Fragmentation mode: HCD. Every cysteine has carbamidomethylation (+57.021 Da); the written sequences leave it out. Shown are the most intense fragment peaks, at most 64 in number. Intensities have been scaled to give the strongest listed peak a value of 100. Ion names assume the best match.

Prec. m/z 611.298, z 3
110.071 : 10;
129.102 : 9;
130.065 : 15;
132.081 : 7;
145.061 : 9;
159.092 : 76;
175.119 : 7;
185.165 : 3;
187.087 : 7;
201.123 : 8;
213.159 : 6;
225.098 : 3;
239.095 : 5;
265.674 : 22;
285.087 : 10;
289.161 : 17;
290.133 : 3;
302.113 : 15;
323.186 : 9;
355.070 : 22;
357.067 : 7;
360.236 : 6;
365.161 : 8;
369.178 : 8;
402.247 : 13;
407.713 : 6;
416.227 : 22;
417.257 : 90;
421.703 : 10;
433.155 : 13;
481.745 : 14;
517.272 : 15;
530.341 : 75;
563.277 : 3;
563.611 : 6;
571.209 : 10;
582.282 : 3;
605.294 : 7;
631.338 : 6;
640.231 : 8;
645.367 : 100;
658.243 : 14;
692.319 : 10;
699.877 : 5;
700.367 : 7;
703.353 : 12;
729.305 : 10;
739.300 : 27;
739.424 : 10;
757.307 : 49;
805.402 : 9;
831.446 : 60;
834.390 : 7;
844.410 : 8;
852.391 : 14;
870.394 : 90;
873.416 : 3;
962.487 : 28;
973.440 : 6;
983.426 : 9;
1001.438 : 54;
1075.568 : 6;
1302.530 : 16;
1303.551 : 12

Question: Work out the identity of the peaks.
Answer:
| m/z | ion |
|---|---|
| 360.236 | y3 |
| 417.257 | y4 |
| 530.341 | y5 |
| 265.674 | y5²⁺ |
| 645.367 | y6 |
| 323.186 | y6²⁺ |
| 831.446 | y7 |
| 416.227 | y7²⁺ |
| 962.487 | y8 |
| 481.745 | y8²⁺ |
| 1075.568 | y9 |
| 631.338 | y11²⁺ |
| 844.410 | y15²⁺ |
| 563.277 | y15³⁺ |
| 582.282 | y16³⁺ |
| 145.061 | b2 |
| 571.209 | b6 |
| 658.243 | b7 |
| 757.307 | b8 |
| 870.394 | b9 |
| 1001.438 | b10 |
| 1302.530 | b12 |
| 129.102 | y1-H2O |
| 407.713 | y7-NH3²⁺ |
| 640.231 | b7-H2O |
| 739.300 | b8-H2O |
| 852.391 | b9-H2O |
| 983.426 | b10-H2O |
| 834.390 | b16-H2O²⁺ |
| 973.440 | a10 |
| 605.294 | precursor-H2O³⁺ |
| 185.165 | internal-VI-CO |
| 213.159 | internal-VI |
| 225.098 | internal-HS |
| 302.113 | internal-WD |
| 433.155 | internal-MWD |
| 110.071 | immonium H |
| 159.092 | immonium W |
| 563.611 | y15³⁺ isotope |

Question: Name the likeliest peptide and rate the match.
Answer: SGSSDHSVIMWDIGGRK (confidence 0.99)